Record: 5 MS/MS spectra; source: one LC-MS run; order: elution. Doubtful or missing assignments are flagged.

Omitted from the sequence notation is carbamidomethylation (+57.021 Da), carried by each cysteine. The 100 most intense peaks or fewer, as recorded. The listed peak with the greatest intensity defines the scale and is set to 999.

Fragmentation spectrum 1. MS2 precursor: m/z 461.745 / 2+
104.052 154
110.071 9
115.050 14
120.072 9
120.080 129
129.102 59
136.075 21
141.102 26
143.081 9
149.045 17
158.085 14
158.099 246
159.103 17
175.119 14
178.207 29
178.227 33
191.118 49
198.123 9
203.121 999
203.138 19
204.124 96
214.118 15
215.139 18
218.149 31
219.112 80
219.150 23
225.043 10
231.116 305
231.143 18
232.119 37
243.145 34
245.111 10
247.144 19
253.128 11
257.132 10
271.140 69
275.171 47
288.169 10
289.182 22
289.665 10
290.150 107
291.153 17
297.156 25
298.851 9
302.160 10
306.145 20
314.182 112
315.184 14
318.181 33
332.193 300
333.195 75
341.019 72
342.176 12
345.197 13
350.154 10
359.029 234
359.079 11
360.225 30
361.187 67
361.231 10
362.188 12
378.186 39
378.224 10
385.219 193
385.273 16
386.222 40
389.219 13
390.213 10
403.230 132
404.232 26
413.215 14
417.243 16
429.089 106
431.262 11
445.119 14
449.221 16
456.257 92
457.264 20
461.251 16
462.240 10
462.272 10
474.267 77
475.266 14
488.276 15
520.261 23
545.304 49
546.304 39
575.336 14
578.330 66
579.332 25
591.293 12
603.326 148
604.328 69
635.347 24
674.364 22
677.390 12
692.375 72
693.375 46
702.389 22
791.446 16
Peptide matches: {"MVFAAAK(+114.04)A": "secure, 99%"}
Matched intensity: 64%
Assignments: a2+ = 203.121, b2+ = 231.116, y2+ = 332.193, y3-H2O+ = 385.219, imm(M) = 104.052, y3+ = 403.230, imm(F) = 120.080, y2-H2O+ = 314.182, internal-FAA = 290.150, a2+ iso1 = 204.124, y4-H2O+ = 456.257, internal-FA = 219.112, y4+ = 474.267, y2+ iso1 = 333.195, y6+ = 692.375, internal-FAAA = 361.187, y5+ = 545.304, internal-FA-CO = 191.118, y6+ iso1 = 693.375, y3-H2O+ iso1 = 386.222, b3+ = 378.186, b2+ iso1 = 232.119, internal-VFA = 318.181, y3+ iso1 = 404.232, b5+ = 520.261, internal-VF-CO = 219.150, y4-H2O+ iso1 = 457.264, internal-VF = 247.144, internal-FAA iso1 = 291.153, y7+ = 791.446, b4+ = 449.221, internal-AAA = 214.118, y2-H2O+ iso1 = 315.184, internal-VFAA = 389.219, b6+ = 591.293, internal-FAAA iso1 = 362.188, internal-AA = 143.081

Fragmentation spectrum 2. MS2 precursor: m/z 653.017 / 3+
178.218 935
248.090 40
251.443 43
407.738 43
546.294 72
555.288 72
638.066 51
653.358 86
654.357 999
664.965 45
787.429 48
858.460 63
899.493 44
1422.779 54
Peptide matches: {"K(+114.04)AETK(+114.04)LAEAQIEELR": "outside chance, 35%"}
Assignments: y4+ = 546.294, y7+ = 858.460, y6+ = 787.429, b6+ = 899.493

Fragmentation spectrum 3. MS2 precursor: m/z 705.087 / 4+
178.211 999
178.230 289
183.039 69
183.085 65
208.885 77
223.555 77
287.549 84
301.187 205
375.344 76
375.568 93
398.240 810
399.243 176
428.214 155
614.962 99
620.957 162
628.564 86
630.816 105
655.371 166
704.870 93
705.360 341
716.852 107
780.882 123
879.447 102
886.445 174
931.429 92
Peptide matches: {"TAK(+114.04)GDLHYFIN(+0.98)GQDQGAACSGLPPGK": "probable, 85%"}
Matched intensity: 42%
Assignments: y4+ = 398.240, y3+ = 301.187, y4+ iso1 = 399.243, y9+ = 886.445, y7+ = 655.371, b16+++ = 620.957, b13++ = 780.882, b12++ = 716.852, b10++ = 630.816

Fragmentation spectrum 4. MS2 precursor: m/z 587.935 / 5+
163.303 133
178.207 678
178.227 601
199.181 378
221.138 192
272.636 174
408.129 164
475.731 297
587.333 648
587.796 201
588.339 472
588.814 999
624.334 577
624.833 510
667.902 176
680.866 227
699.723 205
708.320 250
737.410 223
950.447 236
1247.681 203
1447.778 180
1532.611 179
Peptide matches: {"ANGLPGK(+114.04)LMPAPLLSLPEDKILETFR selected as M+1": "uncertain, 45%", "AN(+0.98)GLPGK(+114.04)LMPAPLLSLPEDKILETFR": "outside chance, 15%"}
The 1 Da shift has two readings: isotope or deamidation.
Assignments (top candidate): y10++ = 624.334, y10++ iso1 = 624.833, y11++ = 680.866, y10+ = 1247.681, y12+ = 1447.778

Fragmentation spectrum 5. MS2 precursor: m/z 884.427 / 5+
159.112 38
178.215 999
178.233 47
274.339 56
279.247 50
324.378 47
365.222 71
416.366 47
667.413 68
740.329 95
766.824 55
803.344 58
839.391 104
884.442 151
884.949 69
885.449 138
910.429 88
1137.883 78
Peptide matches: {"VIGTLLGTVDK(+114.04)HSVEVTNCFSVPHNESEDEVAVDMEFAK selected as M+1": "uncertain, 60%"}
Assignments: y7+ = 839.391, y6+ = 740.329, y8+ = 910.429, y3+ = 365.222

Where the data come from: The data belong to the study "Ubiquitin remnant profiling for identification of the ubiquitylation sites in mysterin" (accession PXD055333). The sample under study is from Homo sapiens. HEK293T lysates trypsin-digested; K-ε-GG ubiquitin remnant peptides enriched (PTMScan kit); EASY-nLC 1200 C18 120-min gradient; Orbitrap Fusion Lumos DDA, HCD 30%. Conditions of this sample: strain: HEK293T; material: cells; genotype: mysterin wild type overexpression; extract: K-ε-GG ubiquitin remnant peptide enrichment. The peptides come from proteins digested with trypsin. The spectra come from Orbitrap Fusion Lumos, and fragmentation was by HCD.